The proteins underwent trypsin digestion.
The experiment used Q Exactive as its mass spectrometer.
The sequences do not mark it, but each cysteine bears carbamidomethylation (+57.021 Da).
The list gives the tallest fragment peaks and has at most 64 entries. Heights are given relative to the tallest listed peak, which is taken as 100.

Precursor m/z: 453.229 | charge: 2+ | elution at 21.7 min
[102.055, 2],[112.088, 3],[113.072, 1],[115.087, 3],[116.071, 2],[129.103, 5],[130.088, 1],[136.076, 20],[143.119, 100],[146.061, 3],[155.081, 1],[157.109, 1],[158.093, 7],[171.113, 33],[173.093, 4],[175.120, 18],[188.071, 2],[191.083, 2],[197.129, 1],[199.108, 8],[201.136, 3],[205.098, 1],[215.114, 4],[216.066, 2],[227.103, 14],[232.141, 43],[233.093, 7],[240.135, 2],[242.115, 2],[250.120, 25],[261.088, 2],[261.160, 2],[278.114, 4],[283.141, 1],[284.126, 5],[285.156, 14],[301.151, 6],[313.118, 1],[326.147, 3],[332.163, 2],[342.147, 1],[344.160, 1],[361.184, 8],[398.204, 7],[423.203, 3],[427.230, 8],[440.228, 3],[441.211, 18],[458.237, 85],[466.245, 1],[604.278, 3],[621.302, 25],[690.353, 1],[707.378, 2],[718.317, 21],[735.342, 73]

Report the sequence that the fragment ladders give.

Charge 2+ and m/z 453.229 put the neutral mass of the precursor at 904.443 Da.

Here is the y series, read from the C-terminus and starting from water plus a proton (19.018):
y1 175.120: +156.102 = R
y2 232.141: +57.021 = G
y3 361.184: +129.043 = E
y4 458.237: +97.053 = P
y5 621.302: +163.065 = Y
y6 735.342: +114.040 = N
Step from the final y ion to the whole peptide (MH+): 170.11 = possibly A + V, or G + L/I

b ions in order from the N-terminus, measured from a proton (1.007):
b2 171.113: +170.106 = possibly A + V, or G + L/I
b3 285.156: +114.043 = N

Result: (170.106 Da)NYPEGR, incomplete where a mass is shown.

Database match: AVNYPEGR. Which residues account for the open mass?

The gap of 170.106 is AV, calculated 170.106.
Its calculated mass is 904.440 Da, and the precursor gives 904.443.

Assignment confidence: 0.99
Labelled peaks: 102.055 = immonium E, 112.088 = immonium R-NH3, 136.076 = immonium Y, 143.119 = a2, 157.109 = y1-H2O, 158.093 = y1-NH3, 171.113 = b2, 175.120 = y1, 199.108 = internal PE-CO, 215.114 = y2-NH3, 227.103 = internal PE, 232.141 = y2, 250.120 = internal NY-CO, 278.114 = internal NY, 284.126 = internal PEG, 285.156 = b3, 344.160 = y3-NH3, 361.184 = y3, 440.228 = y4-H2O, 441.211 = y4-NH3, 458.237 = y4, 604.278 = y5-NH3, 621.302 = y5, 718.317 = y6-NH3, 735.342 = y6